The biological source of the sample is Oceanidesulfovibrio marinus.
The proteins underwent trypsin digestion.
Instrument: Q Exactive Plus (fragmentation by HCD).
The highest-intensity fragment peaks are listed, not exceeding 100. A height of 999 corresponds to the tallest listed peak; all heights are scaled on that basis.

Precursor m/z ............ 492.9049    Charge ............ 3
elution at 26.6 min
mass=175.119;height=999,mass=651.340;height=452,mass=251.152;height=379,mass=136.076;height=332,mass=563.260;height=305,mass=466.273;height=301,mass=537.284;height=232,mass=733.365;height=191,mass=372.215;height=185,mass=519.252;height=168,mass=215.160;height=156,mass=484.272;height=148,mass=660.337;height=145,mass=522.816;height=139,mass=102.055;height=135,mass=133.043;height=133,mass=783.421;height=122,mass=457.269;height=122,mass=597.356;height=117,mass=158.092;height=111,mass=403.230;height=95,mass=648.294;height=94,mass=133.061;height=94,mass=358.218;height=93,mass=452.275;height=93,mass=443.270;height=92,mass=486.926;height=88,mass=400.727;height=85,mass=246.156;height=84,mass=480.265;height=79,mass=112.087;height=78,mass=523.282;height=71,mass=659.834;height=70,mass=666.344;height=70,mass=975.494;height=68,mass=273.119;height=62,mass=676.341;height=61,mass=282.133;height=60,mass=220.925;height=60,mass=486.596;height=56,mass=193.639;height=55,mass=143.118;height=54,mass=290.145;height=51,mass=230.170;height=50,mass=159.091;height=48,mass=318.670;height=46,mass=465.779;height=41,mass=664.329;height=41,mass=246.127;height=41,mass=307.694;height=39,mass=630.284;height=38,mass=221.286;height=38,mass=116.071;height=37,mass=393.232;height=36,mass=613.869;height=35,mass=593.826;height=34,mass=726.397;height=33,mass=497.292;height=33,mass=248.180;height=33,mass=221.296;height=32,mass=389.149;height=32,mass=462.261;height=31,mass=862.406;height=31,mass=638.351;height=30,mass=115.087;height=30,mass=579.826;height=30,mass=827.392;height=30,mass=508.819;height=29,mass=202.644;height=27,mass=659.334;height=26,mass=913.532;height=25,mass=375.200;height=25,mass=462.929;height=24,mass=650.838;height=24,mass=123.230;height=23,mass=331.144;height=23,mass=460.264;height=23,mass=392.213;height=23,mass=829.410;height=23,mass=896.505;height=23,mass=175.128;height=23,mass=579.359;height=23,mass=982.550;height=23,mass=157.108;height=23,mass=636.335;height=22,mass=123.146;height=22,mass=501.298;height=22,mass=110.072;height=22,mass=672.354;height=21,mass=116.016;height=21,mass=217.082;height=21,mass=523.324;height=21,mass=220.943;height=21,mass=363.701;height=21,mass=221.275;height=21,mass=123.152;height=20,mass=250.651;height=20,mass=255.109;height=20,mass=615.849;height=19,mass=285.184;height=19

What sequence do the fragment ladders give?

For the precursor at m/z 492.9049 in charge state 3+, the neutral mass is 1475.693 Da.

The y-ion series, read from the C-terminus, with a start of 19.018 (water plus a proton):
y1 175.119: +156.101 = R
y2 246.156: +71.037 = A
y3 375.200: +129.044 = E
y5 519.252: +144.052 = a gap (could be G + S, in either order)
y6 648.294: +129.042 = E
How far from the last y ion to MH+? 828.41 = an unread stretch

b series (read from the N-terminus; start 1.007, a proton):
b1 393.232: +392.225 = Y with the terminal +229.16
b2 480.265: +87.033 = S
b3 666.344: +186.079 = W
b4 829.410: +163.066 = Y

Putting the steps together: [TMT6plex]-YSWYE<144.052>EAR. This is not a full sequence.

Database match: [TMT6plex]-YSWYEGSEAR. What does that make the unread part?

144.052 Da is GS, whose residues add up to 144.053.
Peptide mass: 1475.688 Da (calculated).

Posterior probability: 0.99
Labelled peaks: 175.119 (y1+ +R), 246.156 (y2+ +A), 375.200 (y3+ +E), 519.252 (y5+ +GS), 648.294 (y6+ +E), 393.232 (b1+ +[TMT6plex]-Y), 480.265 (b2+ +S), 666.344 (b3+ +W), 829.410 (b4+ +Y), 157.108 (y1-H2O+), 158.092 (y1-NH3+), 630.284 (y6-H2O+), 452.275 (a2+), 638.351 (a3+), 102.055 (imm E), 112.087 (imm R-NH3), 136.076 (imm Y), 159.091 (imm W), 230.170 (tag ion)